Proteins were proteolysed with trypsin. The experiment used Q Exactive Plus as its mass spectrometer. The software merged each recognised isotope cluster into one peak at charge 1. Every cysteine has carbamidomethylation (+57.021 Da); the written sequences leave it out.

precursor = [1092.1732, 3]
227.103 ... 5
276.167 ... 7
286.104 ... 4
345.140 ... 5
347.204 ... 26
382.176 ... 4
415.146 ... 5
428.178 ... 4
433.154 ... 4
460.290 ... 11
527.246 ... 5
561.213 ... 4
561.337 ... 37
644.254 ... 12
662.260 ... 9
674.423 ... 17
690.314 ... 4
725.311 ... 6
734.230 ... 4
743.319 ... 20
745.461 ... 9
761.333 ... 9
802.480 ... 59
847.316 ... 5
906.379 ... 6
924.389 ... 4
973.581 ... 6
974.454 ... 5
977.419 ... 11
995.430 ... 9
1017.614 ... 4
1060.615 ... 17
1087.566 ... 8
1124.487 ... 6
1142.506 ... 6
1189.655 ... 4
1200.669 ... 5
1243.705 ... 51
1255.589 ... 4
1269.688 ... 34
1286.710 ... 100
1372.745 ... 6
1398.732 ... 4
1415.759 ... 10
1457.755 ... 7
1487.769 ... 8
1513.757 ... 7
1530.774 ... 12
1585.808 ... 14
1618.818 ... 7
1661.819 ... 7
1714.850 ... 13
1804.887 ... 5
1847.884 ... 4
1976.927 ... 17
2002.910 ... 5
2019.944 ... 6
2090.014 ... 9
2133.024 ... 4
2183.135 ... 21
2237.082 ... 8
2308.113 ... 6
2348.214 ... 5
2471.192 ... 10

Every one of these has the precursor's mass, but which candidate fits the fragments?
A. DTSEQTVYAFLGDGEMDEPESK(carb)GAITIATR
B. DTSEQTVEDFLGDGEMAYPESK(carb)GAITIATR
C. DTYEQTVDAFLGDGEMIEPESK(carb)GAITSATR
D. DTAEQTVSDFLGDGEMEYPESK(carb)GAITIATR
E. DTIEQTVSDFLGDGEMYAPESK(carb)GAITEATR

Answer: A

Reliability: high
Interpreted peaks: y12 1286.710, y8 802.480, y5 561.337, y12-17 1269.688, y3 347.204, b7-18 743.319, y10 1060.615, y6 674.423, b6-18 644.254, y14 1530.774, y4 460.290, b9-18 977.419, y13 1415.759, b9 995.430, b7 761.333, y7 745.461, b6 662.260, y2 276.167, y15 1661.819, y14-17 1513.757, y19 2019.944, b8-18 906.379, b10 1142.506, y9 973.581, b10-18 1124.487, b4-18 415.146, int. SEQ 345.140, int. EP 227.103, y19-17 2002.910, int. YAF 382.176, y11 1189.655, b8 924.389, b11 1255.589, y13-17 1398.732, b4 433.154, b5 561.213, b3-18 286.104, y17 1847.884, y20 2133.024